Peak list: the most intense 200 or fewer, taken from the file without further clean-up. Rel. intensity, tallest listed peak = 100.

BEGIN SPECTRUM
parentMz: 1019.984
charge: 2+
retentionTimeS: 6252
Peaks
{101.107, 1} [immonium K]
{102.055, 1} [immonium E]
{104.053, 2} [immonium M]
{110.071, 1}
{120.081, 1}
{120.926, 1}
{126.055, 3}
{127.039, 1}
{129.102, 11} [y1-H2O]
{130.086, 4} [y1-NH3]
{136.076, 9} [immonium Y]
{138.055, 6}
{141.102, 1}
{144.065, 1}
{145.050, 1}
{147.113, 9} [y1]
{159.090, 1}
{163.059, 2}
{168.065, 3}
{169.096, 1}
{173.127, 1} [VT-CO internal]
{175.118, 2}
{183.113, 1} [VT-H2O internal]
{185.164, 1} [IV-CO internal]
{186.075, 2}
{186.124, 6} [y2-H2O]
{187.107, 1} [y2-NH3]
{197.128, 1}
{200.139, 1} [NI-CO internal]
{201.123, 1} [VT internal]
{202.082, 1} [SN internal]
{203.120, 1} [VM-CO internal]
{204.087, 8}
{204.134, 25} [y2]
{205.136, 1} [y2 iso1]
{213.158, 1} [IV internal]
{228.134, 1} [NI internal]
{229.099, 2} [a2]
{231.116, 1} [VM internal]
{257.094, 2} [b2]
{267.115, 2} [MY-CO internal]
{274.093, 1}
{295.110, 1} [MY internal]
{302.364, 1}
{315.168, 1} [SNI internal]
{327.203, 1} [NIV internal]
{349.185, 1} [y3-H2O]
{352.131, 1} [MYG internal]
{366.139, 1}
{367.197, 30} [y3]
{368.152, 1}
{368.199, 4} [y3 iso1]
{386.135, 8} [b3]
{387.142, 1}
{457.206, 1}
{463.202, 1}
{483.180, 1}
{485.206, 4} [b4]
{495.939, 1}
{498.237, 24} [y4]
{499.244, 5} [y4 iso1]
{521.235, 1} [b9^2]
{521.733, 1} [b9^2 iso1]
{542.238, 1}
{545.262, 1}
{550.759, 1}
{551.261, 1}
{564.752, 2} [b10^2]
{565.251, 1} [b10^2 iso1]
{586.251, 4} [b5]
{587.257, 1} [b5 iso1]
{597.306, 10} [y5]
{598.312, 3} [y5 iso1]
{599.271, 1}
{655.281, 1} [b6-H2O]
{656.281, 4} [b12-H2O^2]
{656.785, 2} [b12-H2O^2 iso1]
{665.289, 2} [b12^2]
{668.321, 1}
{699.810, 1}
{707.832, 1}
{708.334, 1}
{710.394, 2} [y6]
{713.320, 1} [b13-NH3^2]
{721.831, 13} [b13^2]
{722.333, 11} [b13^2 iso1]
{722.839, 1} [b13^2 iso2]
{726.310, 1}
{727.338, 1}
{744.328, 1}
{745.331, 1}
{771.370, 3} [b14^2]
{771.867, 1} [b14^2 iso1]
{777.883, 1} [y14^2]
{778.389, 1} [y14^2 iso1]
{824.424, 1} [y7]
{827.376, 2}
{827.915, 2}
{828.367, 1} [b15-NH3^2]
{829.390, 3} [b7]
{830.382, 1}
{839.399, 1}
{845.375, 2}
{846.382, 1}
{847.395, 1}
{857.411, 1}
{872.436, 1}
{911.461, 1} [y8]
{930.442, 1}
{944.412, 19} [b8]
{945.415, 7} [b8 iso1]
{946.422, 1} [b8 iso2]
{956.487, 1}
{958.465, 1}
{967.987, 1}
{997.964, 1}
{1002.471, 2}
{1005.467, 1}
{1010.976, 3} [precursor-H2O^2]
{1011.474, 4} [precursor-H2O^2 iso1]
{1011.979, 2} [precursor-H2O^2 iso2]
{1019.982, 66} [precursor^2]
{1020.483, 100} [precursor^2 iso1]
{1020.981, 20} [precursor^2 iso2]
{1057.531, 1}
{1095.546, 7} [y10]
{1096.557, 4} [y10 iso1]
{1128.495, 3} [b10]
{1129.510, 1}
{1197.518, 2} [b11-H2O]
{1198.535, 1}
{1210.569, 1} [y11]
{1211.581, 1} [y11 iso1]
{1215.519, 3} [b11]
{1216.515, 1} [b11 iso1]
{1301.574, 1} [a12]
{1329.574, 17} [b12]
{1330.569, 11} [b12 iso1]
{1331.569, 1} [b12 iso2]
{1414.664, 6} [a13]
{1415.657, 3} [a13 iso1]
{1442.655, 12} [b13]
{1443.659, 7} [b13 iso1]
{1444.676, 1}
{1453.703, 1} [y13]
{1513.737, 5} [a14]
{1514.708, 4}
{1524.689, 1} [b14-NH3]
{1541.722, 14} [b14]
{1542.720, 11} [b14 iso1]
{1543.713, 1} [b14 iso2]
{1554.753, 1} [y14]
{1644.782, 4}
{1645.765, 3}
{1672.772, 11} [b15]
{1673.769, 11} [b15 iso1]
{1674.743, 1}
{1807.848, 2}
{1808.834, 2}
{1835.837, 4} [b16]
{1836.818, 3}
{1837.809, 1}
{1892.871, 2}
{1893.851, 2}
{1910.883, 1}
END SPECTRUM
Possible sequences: {"C(+39.99)IEVTSRDPSSNIVMYGK": "75%"}

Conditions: Source species: Mus musculus. Sample details: genotype: wild type; material: intestine; extract: integral membrane fraction (carbonate-extracted); time: adult. The sample was digested using trypsin.